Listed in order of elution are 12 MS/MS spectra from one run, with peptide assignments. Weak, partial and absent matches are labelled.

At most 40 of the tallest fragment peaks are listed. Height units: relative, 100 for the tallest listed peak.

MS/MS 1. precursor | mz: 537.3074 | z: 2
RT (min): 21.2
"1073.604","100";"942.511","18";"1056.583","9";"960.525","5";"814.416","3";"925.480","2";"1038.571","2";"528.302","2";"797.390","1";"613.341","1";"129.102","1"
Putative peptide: AQREKSNKL (fairly confident, 90%)
Share of listed intensity explained: 88%
Bonds covered: 3 of 8
Protein's organism: Bos taurus
Residues whose order the peaks leave open: A1-K5, S6-N7
Identified fragments:
"1073.604","100" (parent);"942.511","18" (b8);"1056.583","9" (unknown);"960.525","5" (unknown);"814.416","3" (b7);"925.480","2" (b8-NH3);"1038.571","2" (unknown);"528.302","2" (parent-H2O²⁺);"797.390","1" (b7-NH3);"613.341","1" (b5);"129.102","1" (unknown)

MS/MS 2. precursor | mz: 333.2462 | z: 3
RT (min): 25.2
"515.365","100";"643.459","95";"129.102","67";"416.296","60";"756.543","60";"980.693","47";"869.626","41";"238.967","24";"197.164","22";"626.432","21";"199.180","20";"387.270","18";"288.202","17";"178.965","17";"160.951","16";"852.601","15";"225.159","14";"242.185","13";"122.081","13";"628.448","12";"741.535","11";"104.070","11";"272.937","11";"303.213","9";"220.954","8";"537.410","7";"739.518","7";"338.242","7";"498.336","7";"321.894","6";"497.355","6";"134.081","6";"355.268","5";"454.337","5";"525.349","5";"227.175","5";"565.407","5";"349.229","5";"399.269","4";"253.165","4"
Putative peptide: KILKVIRK (tentative, 50%); or KLLKVIRK (tentative, 50%)
I/L variants: identical fragment masses.
Identified fragments (top candidate):
"515.365","100" (y4);"643.459","95" (y5);"129.102","67" (y1-H2O);"416.296","60" (y3);"756.543","60" (y6);"980.693","47" (unknown);"869.626","41" (y7);"238.967","24" (unknown);"197.164","22" (unknown);"626.432","21" (y5-NH3);"199.180","20" (internal IL-CO);"387.270","18" (unknown);"288.202","17" (unknown);"178.965","17" (unknown);"160.951","16" (unknown);"852.601","15" (y7-NH3);"225.159","14" (b2-NH3);"242.185","13" (b2);"122.081","13" (unknown);"628.448","12" (unknown);"741.535","11" (unknown);"104.070","11" (unknown);"272.937","11" (unknown);"303.213","9" (y2);"220.954","8" (unknown);"537.410","7" (unknown);"739.518","7" (y6-NH3);"338.242","7" (b3-NH3);"498.336","7" (y4-NH3);"321.894","6" (unknown);"497.355","6" (y4-H2O);"134.081","6" (unknown);"355.268","5" (b3);"454.337","5" (internal ILKV);"525.349","5" (unknown);"227.175","5" (internal IL);"565.407","5" (b5-NH3);"349.229","5" (unknown);"399.269","4" (y3-NH3);"253.165","4" (unknown)

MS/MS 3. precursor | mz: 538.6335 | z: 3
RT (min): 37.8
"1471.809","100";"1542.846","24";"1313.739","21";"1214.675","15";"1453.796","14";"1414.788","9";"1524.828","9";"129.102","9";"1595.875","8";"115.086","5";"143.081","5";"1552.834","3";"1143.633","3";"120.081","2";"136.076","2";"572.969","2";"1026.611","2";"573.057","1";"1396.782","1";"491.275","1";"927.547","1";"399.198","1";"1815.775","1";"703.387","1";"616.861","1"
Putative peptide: no peptide assigned

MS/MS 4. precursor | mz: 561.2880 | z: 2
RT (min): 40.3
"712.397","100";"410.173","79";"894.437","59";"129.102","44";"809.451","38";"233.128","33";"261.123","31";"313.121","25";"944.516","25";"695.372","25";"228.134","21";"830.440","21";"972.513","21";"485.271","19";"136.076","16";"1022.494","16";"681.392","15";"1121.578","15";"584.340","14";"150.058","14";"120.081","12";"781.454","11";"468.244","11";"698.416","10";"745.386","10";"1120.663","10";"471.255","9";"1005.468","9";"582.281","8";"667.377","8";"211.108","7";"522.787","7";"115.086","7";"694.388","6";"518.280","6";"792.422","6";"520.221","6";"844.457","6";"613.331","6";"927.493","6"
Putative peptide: not identified

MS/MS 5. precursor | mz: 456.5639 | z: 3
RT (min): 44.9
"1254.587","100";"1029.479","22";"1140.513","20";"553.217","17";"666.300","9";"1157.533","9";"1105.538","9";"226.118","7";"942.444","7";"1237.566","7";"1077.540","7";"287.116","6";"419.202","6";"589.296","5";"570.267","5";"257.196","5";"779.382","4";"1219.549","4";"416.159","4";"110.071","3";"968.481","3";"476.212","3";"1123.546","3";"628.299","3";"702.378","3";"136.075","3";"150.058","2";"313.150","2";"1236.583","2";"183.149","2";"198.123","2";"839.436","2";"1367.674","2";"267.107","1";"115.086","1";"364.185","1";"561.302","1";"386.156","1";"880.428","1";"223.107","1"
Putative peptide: LPQSYLIHEHM (confident, 99%)
Share of listed intensity explained: 84%
Bonds covered: 10 of 10
Protein's organism: Bos taurus
Residues whose order the peaks leave open: none
Identified fragments:
"1254.587","100" (y10);"1029.479","22" (y8);"1140.513","20" (y9-NH3);"553.217","17" (y4);"666.300","9" (y5);"1157.533","9" (y9);"1105.538","9" (unknown);"226.118","7" (internal PQ);"942.444","7" (y7);"1237.566","7" (y10-NH3);"1077.540","7" (unknown);"287.116","6" (y2);"419.202","6" (unknown);"589.296","5" (b5);"570.267","5" (y9-H2O²⁺);"257.196","5" (unknown);"779.382","4" (y6);"1219.549","4" (unknown);"416.159","4" (y3);"110.071","3" (immonium H);"968.481","3" (unknown);"476.212","3" (internal PQSY);"1123.546","3" (unknown);"628.299","3" (unknown);"702.378","3" (b6);"136.075","3" (immonium Y);"150.058","2" (y1);"313.150","2" (internal PQS);"1236.583","2" (y10-H2O);"183.149","2" (a2);"198.123","2" (internal PQ-CO);"839.436","2" (unknown);"1367.674","2" (parent);"267.107","1" (internal HE);"115.086","1" (unknown);"364.185","1" (internal SYL);"561.302","1" (a5);"386.156","1" (unknown);"880.428","1" (unknown);"223.107","1" (unknown)

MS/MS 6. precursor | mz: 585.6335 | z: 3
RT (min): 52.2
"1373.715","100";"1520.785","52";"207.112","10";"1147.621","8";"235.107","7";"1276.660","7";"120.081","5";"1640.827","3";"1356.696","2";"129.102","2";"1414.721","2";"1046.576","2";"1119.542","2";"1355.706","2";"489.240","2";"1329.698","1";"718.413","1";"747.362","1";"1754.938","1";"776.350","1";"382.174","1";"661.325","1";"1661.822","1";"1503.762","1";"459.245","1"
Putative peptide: SFFPETPVRTTMVSR (fairly confident, 90%)
Share of listed intensity explained: 90%
Bonds covered: 5 of 14
Protein's organism: Bos taurus
Residues whose order the peaks leave open: S1-F2, P7-R15
Identified fragments:
"1373.715","100" (y12);"1520.785","52" (y13);"207.112","10" (a2);"1147.621","8" (y10);"235.107","7" (b2);"1276.660","7" (y11);"120.081","5" (immonium F);"1640.827","3" (unknown);"1356.696","2" (y12-NH3);"129.102","2" (unknown);"1414.721","2" (unknown);"1046.576","2" (y9);"1119.542","2" (unknown);"1355.706","2" (y12-H2O);"489.240","2" (unknown);"1329.698","1" (unknown);"718.413","1" (unknown);"747.362","1" (unknown);"1754.938","1" (unknown);"776.350","1" (unknown);"382.174","1" (b3);"661.325","1" (unknown);"1661.822","1" (unknown);"1503.762","1" (y13-NH3);"459.245","1" (unknown)

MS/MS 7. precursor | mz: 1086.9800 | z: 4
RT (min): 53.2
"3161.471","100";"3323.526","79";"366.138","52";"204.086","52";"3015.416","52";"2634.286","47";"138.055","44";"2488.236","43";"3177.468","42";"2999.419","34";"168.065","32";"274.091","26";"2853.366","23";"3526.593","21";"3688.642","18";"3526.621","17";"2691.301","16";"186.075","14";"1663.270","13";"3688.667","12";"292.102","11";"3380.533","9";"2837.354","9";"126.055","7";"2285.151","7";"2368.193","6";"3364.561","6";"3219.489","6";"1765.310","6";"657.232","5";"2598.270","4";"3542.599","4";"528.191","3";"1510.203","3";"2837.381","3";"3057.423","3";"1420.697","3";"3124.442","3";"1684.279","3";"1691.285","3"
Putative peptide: unknown

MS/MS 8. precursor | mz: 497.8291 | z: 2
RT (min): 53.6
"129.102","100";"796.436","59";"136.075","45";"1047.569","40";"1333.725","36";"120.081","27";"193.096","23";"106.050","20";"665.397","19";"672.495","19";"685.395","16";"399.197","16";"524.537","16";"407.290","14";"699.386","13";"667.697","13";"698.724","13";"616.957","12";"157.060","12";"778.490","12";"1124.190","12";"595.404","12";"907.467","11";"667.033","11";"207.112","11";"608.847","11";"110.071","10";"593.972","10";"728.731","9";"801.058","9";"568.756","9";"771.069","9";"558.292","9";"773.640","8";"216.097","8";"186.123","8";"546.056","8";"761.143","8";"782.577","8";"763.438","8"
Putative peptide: unassigned

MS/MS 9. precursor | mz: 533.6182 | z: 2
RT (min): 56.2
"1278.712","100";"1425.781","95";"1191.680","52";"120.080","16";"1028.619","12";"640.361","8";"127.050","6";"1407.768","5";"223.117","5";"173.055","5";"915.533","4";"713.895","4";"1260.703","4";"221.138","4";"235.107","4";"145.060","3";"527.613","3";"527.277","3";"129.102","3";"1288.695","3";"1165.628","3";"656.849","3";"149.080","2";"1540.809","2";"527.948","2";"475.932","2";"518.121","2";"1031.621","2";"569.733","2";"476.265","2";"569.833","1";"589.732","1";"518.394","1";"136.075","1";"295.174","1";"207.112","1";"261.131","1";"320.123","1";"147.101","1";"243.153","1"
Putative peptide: no reliable match

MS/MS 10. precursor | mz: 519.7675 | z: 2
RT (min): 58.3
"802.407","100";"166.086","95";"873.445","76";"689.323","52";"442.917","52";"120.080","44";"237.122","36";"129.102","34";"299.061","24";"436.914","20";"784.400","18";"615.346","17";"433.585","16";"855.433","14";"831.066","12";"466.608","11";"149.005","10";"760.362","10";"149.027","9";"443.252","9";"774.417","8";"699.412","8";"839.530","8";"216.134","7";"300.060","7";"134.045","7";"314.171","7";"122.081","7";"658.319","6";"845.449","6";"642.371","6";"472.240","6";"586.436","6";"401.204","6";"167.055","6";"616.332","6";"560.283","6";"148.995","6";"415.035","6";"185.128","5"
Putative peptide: SKWSAELAF (fairly confident, 90%)
Share of listed intensity explained: 61%
Bonds covered: 5 of 8
Protein's organism: Bos taurus
Residues whose order the peaks leave open: S1-K2, W3-A5
Identified fragments:
"802.407","100" (b7);"166.086","95" (y1);"873.445","76" (b8);"689.323","52" (b6);"442.917","52" (unknown);"120.080","44" (immonium F);"237.122","36" (y2);"129.102","34" (unknown);"299.061","24" (unknown);"436.914","20" (unknown);"784.400","18" (b7-H2O);"615.346","17" (unknown);"433.585","16" (unknown);"855.433","14" (b8-H2O);"831.066","12" (unknown);"466.608","11" (unknown);"149.005","10" (unknown);"760.362","10" (unknown);"149.027","9" (unknown);"443.252","9" (unknown);"774.417","8" (a7);"699.412","8" (unknown);"839.530","8" (unknown);"216.134","7" (b2);"300.060","7" (unknown);"134.045","7" (unknown);"314.171","7" (internal AEL);"122.081","7" (unknown);"658.319","6" (unknown);"845.449","6" (a8);"642.371","6" (unknown);"472.240","6" (unknown);"586.436","6" (unknown);"401.204","6" (internal SAEL);"167.055","6" (unknown);"616.332","6" (unknown);"560.283","6" (b5);"148.995","6" (unknown);"415.035","6" (unknown);"185.128","5" (internal LA)

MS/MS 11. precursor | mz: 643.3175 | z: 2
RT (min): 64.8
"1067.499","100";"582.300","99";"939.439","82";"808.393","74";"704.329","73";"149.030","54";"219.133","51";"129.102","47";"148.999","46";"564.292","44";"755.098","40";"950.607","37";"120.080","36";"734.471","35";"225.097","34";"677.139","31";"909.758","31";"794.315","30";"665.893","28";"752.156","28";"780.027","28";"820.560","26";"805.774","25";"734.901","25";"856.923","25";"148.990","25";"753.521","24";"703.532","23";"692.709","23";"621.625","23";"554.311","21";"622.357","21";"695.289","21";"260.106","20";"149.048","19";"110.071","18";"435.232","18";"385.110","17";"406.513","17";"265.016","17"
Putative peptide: HSPLFPEMQSL (fairly confident, 95%)
Share of listed intensity explained: 45%
Bonds covered: 6 of 10
Protein's organism: Bos taurus
Residues whose order the peaks leave open: H1-S2, P3-L4, P6-E7, S10-L11
Identified fragments:
"1067.499","100" (b9);"582.300","99" (b5);"939.439","82" (b8);"808.393","74" (b7);"704.329","73" (y6);"149.030","54" (unknown);"219.133","51" (y2);"129.102","47" (unknown);"148.999","46" (unknown);"564.292","44" (b5-H2O);"755.098","40" (unknown);"950.607","37" (unknown);"120.080","36" (immonium F);"734.471","35" (unknown);"225.097","34" (b2);"677.139","31" (unknown);"909.758","31" (unknown);"794.315","30" (unknown);"665.893","28" (unknown);"752.156","28" (unknown);"780.027","28" (unknown);"820.560","26" (unknown);"805.774","25" (unknown);"734.901","25" (unknown);"856.923","25" (unknown);"148.990","25" (unknown);"753.521","24" (unknown);"703.532","23" (unknown);"692.709","23" (unknown);"621.625","23" (unknown);"554.311","21" (unknown);"622.357","21" (unknown);"695.289","21" (unknown);"260.106","20" (internal MQ);"149.048","19" (unknown);"110.071","18" (immonium H);"435.232","18" (b4);"385.110","17" (unknown);"406.513","17" (unknown);"265.016","17" (unknown)

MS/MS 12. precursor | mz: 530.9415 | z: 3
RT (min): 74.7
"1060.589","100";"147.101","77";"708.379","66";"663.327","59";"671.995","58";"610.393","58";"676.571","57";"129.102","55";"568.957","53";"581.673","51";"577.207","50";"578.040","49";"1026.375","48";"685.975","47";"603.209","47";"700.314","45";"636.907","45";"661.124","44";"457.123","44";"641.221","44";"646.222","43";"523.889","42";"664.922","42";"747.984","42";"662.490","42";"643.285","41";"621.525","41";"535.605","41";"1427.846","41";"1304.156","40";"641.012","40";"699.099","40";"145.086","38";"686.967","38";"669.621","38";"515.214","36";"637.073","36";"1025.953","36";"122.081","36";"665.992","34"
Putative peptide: not identified

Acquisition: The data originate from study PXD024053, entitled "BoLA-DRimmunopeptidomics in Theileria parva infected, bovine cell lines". Biological source: Bos taurus. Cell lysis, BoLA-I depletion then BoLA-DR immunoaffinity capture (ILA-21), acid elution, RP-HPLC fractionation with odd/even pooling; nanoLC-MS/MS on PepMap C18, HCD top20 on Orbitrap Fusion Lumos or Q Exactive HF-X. The samples were not digested with a protease.